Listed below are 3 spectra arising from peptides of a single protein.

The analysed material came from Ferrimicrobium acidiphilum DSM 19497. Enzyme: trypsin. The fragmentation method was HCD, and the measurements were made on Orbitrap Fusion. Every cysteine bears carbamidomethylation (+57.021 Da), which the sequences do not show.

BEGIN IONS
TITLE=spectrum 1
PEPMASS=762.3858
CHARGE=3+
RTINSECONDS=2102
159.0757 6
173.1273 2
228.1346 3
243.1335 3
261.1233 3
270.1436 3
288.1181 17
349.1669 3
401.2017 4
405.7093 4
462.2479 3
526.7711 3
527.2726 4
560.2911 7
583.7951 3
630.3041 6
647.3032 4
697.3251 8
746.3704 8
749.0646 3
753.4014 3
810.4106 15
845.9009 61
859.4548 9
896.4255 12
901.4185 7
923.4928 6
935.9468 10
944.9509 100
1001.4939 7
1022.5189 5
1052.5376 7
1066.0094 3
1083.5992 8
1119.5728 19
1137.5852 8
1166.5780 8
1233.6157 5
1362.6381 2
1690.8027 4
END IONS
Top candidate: PDRQEAILENPYIVYYSSK (confident)
Peak identities: b6++ 349.1669; b7++ 405.7093; b8++ 462.2479; b9++ 526.7711; y9++ 560.2911; b10++ 583.7951; y5 647.3032; b6 697.3251; y6 746.3704; b7 810.4106; y7 859.4548; b8 923.4928; y8 1022.5189; b9 1052.5376; y9 1119.5728; b10 1166.5780; y10 1233.6157

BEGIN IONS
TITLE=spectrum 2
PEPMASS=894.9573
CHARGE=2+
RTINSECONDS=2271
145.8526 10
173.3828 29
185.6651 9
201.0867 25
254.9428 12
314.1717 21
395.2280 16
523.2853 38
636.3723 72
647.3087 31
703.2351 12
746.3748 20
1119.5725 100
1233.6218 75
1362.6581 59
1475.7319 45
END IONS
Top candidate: EAILENPYIVYYSSK (confident)
Peak identities: b2 201.0867; b3 314.1717; y5 647.3087; y6 746.3748; y9 1119.5725; y10 1233.6218; y11 1362.6581; y12 1475.7319

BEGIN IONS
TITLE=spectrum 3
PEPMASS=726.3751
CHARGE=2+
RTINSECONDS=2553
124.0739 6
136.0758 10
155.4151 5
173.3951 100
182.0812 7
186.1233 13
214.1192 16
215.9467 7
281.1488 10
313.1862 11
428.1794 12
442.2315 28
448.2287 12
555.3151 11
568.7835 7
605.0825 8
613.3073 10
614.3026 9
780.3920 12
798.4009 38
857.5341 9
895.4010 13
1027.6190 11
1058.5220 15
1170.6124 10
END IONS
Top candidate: QEAILENPYIVY (confident)
Peak identities: imm Y 136.0758; y1 182.0812; y2 281.1488; b4 442.2315; b5 555.3151; b7-H2O 780.3920; b7 798.4009; b9 1058.5220

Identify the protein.
Chaperonin GroEL (groEL2, A0A0D8FX83).

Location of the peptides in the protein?
PDRQEAILENPYIVYYSSK (206-224), QEAILENPYIVY (209-220), EAILENPYIVYYSSK (210-224).

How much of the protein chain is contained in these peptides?
Sequence coverage is 3% (19 of 550 residues).